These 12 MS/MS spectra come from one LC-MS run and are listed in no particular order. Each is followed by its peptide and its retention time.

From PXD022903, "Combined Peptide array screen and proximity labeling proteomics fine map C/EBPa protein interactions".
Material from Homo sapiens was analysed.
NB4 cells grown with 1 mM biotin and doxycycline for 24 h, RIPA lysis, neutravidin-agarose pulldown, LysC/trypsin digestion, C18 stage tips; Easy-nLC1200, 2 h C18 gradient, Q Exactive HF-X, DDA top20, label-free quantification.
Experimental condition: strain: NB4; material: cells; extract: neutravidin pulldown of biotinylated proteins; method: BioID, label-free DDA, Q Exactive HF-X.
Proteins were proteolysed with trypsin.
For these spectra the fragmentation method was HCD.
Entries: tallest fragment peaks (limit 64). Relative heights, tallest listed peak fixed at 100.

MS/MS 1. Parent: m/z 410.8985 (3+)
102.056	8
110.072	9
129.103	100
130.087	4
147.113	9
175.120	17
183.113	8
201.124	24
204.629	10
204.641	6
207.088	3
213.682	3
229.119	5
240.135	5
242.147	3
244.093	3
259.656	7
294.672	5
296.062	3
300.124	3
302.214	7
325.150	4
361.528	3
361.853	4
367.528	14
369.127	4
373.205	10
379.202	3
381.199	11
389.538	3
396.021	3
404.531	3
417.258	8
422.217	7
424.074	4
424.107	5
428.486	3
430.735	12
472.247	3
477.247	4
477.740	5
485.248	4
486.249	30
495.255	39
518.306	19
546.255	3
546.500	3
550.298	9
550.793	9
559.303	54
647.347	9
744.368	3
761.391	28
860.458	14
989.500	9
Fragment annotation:
y1 175.120
y3 417.258
y4 518.306
y4²⁺ 259.656
y5 647.347
y6 761.391
y6²⁺ 381.199
y7 860.458
y7²⁺ 430.735
y8 989.500
y8²⁺ 495.255
y9²⁺ 559.303
y9³⁺ 373.205
y6-NH3 744.368
y7-NH3²⁺ 422.217
y8-H2O²⁺ 486.249
y9-H2O²⁺ 550.298
y9-NH3²⁺ 550.793
int EV-CO 201.124
int EV 229.119
int NE 244.093
immonium E 102.056
Best candidate: IKEVNETNKR (99%)
Eluted at 7.4 min

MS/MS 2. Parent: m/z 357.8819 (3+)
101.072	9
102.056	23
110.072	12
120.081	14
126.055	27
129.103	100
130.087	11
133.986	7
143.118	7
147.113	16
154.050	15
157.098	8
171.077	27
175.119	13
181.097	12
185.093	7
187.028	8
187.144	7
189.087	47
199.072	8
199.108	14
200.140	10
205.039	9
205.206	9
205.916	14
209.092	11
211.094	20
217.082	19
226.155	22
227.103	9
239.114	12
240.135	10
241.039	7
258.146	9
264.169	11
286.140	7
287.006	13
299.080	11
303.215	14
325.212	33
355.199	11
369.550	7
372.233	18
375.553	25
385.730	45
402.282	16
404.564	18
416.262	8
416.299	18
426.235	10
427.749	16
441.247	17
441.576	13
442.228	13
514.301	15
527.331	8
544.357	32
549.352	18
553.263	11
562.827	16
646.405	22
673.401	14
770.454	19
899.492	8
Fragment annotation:
y1 147.113
y2 303.215
y3 402.282
y4 549.352
y5 646.405
y6²⁺ 372.233
b2 200.140
b4 426.235
y1-H2O 129.103
y1-NH3 130.087
y7-H2O²⁺ 427.749
immonium E 102.056
immonium F 120.081
Best candidate: AKEPPFVRK (99%)
Eluted at 12.4 min

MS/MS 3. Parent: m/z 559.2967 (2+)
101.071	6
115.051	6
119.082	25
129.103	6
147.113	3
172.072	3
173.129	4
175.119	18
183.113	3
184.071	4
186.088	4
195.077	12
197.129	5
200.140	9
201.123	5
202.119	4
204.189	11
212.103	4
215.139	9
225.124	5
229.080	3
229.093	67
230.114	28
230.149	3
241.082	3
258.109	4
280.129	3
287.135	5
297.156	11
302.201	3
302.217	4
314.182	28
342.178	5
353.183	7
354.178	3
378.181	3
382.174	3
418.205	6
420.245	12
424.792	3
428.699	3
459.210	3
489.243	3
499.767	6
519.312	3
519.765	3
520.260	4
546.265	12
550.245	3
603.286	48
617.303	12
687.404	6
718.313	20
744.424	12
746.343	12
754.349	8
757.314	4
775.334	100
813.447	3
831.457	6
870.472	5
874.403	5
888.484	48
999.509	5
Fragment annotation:
y1 147.113
y4 420.245
y5 519.312
y7 687.404
y8 744.424
y9 831.457
y10 888.484
b2 230.114
b3 287.135
y1-H2O 129.103
y2-H2O 230.149
y9-H2O 813.447
y10-H2O 870.472
y11-NH3 999.509
y11-H2O²⁺ 499.767
b2-H2O 212.103
a2 202.119
immonium Q 101.071
Best candidate: TQGSGPAVTATK (99%)
Probably mixed in: GGNIGDGGGAADR/2 at m/z 558.76, with b2 115.051, y1 175.119, b3 229.093, b4 342.178, y5 489.243, y6 546.265, y7 603.286, y8 718.313, y9 775.334
Eluted at 11.8 min

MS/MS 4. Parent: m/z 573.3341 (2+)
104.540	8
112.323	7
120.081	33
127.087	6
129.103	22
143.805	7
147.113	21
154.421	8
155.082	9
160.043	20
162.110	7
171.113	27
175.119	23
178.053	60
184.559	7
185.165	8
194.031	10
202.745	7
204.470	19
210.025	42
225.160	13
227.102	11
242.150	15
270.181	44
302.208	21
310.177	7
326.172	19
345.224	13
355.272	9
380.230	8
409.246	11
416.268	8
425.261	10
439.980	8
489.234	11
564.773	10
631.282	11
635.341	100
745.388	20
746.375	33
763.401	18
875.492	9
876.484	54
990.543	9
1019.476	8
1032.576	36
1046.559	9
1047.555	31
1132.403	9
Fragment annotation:
y1 147.113
y2 310.177
y3 409.246
y5 635.341
y6 763.401
y7 876.484
y9 1032.576
b2 171.113
b3 270.181
y1-H2O 129.103
y6-H2O 745.388
y6-NH3 746.375
int PE 227.102
int LQ 242.150
int PEV 326.172
int PEVY 489.234
Best candidate: LGVLQPEVYK (99%)
Eluted at 57.3 min

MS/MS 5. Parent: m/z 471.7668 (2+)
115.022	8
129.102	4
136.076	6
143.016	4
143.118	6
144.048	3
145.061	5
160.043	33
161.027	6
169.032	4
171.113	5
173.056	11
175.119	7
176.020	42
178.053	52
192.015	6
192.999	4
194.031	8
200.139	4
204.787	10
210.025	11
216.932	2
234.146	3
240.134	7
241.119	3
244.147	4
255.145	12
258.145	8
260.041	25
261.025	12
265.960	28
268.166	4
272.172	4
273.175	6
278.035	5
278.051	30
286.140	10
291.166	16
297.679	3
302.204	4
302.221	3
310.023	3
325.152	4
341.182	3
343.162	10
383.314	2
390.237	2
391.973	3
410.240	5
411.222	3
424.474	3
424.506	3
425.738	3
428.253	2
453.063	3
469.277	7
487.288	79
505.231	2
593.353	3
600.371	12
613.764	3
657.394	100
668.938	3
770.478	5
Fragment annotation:
y2 234.146
y3 291.166
y4 390.237
y5 487.288
y5²⁺ 244.147
y6 600.371
y7 657.394
y8 770.478
b2 173.056
b3 286.140
b4 343.162
y1-H2O 129.102
y5-H2O 469.277
b4-H2O 325.152
a2 145.061
a3 258.145
int GLP 268.166
int PVGS 341.182
Best candidate: DGLGLPVGSK (99%)
Eluted at 57.9 min

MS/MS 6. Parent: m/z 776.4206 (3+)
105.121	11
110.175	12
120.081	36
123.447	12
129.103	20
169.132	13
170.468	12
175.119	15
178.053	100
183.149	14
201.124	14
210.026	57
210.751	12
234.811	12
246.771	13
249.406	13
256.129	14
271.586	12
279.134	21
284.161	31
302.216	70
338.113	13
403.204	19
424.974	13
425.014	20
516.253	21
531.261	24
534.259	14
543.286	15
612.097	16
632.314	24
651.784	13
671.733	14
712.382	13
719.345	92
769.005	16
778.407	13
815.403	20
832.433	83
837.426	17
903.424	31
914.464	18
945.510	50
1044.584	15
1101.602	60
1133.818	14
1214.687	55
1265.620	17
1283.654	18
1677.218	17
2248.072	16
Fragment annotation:
y1 175.119
y3 403.204
y4 531.261
y5 632.314
y6 719.345
y7 832.433
y8 945.510
y9 1044.584
y10 1101.602
y11 1214.687
b2 201.124
b5 534.259
b9 903.424
b13 1283.654
y7-NH3 815.403
b3-H2O 284.161
b5-H2O 516.253
int PAS 256.129
Best candidate: VTTMTPASNPIIGVLLSTQNNR (99%)
Eluted at 95.7 min

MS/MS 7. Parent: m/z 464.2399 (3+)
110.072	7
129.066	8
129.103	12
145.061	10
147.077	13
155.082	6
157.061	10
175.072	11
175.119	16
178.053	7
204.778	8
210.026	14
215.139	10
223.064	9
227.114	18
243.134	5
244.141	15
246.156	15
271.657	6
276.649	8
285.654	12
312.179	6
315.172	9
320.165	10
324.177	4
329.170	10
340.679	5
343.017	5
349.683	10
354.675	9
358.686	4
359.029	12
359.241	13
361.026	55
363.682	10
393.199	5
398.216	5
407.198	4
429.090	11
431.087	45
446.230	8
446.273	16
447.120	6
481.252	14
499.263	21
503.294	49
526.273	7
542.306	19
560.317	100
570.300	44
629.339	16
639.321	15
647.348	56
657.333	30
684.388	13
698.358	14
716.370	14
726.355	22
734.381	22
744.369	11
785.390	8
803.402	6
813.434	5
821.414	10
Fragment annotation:
y1 175.119
y2 246.156
y3 359.241
y4 446.273
y5 503.294
y6 560.317
y7 647.348
y7²⁺ 324.177
y8 734.381
y9 821.414
b2 244.141
b4 398.216
b5 499.263
b6 570.300
b6²⁺ 285.654
b7 657.333
b7²⁺ 329.170
b8 744.369
y6-H2O 542.306
y6-H2O²⁺ 271.657
y7-H2O 629.339
y7-H2O²⁺ 315.172
y8-H2O 716.370
y8-H2O²⁺ 358.686
y9-H2O 803.402
b2-NH3 227.114
b5-H2O 481.252
b6-H2O²⁺ 276.649
b7-H2O 639.321
b7-H2O²⁺ 320.165
b8-H2O 726.355
b8-H2O²⁺ 363.682
b9-H2O²⁺ 407.198
int SG 145.061
int SS-CO 147.077
int PG 155.082
int SS-H2O 157.061
int SS 175.072
Best candidate: SRPGTASSSGGSIAR (99%)
Eluted at 8.8 min

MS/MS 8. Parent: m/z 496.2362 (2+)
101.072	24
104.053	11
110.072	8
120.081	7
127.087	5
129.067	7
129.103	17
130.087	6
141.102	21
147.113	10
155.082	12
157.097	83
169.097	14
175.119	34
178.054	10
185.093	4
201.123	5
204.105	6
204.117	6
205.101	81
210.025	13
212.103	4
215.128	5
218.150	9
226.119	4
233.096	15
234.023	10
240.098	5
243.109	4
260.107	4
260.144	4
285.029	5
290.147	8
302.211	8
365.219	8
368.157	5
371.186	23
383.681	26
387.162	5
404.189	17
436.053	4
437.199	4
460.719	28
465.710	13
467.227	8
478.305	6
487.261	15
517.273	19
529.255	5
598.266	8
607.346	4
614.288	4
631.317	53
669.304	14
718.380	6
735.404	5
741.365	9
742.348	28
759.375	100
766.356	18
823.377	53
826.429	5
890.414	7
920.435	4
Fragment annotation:
y1 175.119
y3 467.227
y4 598.266
y5 669.304
y6 766.356
y6²⁺ 383.681
y7 823.377
y8 920.435
y8²⁺ 460.719
b2 169.097
b3 226.119
a2 141.102
immonium M 104.053
Best candidate: APGPAMYER (99%)
Eluted at 26.5 min

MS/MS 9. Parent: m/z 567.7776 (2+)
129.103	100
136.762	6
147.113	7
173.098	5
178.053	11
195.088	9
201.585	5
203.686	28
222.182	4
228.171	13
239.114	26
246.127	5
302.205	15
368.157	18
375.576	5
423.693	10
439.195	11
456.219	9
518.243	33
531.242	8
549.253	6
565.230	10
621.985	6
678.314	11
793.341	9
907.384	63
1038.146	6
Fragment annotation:
y1 147.113
y4 565.230
y5 678.314
y6 793.341
y7 907.384
y8²⁺ 518.243
b2 228.171
y1-H2O 129.103
Best candidate: VKNDIC[Carbamidomethyl]EEK (99%)
Eluted at 9.3 min

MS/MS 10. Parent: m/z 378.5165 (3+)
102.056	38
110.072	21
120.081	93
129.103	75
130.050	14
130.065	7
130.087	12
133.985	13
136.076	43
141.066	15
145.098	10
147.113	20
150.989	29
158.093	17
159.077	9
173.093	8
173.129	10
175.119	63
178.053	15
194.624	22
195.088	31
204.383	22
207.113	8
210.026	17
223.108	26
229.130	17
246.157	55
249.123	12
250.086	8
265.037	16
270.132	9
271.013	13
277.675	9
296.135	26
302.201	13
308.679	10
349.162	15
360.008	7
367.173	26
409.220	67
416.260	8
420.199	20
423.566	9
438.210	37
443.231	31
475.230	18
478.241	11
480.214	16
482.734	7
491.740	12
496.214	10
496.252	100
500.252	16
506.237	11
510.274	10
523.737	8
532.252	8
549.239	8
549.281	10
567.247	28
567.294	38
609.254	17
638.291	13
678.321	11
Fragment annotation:
y1 175.119
y2 246.157
y3 409.220
y4 496.252
y5 567.294
b2 195.088
b3 296.135
b4 367.173
b5 438.210
b7 638.291
b10²⁺ 480.214
y1-NH3 158.093
y2-NH3 229.130
y4-H2O 478.241
y5-H2O 549.281
y6-H2O 678.321
b4-H2O 349.162
b5-H2O 420.199
b6-H2O 549.239
int AS-H2O 141.066
int TA-CO 145.098
int AS 159.077
int TA 173.093
immonium E 102.056
immonium H 110.072
immonium Y 136.076
Best candidate: GHTAAEASYAR (99%)
Eluted at 9.2 min

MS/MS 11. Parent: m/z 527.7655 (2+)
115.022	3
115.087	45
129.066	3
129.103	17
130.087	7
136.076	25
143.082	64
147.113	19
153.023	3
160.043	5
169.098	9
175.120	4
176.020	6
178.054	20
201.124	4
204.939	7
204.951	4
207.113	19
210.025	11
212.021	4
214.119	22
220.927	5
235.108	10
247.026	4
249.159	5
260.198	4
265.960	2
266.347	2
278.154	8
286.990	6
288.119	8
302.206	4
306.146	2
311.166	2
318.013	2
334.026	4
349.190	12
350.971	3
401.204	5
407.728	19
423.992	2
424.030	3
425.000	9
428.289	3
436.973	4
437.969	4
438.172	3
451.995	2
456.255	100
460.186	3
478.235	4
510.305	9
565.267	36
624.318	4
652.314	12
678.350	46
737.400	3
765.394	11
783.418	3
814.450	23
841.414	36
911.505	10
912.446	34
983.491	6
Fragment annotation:
y1 147.113
y2 278.154
y3 349.190
y4 478.235
y5 565.267
y6 678.350
y7 841.414
y8 912.446
y9 983.491
b2 143.082
b3 214.119
y1-H2O 129.103
y1-NH3 130.087
a2 115.087
int LS 201.124
int AY-CO 207.113
int AY 235.108
int SEA 288.119
int AAY 306.146
int LSEA 401.204
immonium Y 136.076
Best candidate: AAAYLSEAMK (99%)
Eluted at 39.6 min

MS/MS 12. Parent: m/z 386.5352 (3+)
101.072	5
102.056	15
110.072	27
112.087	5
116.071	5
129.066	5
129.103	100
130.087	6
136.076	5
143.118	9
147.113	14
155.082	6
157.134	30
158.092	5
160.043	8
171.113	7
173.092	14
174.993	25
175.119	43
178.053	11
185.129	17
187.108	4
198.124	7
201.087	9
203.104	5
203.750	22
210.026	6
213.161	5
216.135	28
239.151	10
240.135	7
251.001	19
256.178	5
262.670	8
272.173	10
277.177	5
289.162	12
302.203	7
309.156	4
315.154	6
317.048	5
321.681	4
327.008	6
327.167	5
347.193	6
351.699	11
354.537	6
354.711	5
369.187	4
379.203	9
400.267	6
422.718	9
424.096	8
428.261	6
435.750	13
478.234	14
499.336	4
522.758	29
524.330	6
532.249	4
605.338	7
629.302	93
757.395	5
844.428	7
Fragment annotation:
y1 175.119
y2 289.162
y4 532.249
y5 629.302
y5²⁺ 315.154
y6 757.395
y6²⁺ 379.203
y7 844.428
y7²⁺ 422.718
y9²⁺ 522.758
b2 185.129
y1-NH3 158.092
y8-H2O²⁺ 478.234
a2 157.134
immonium E 102.056
immonium R-NH3 112.087
Best candidate: LAESKPNENR (99%)
Eluted at 8.2 min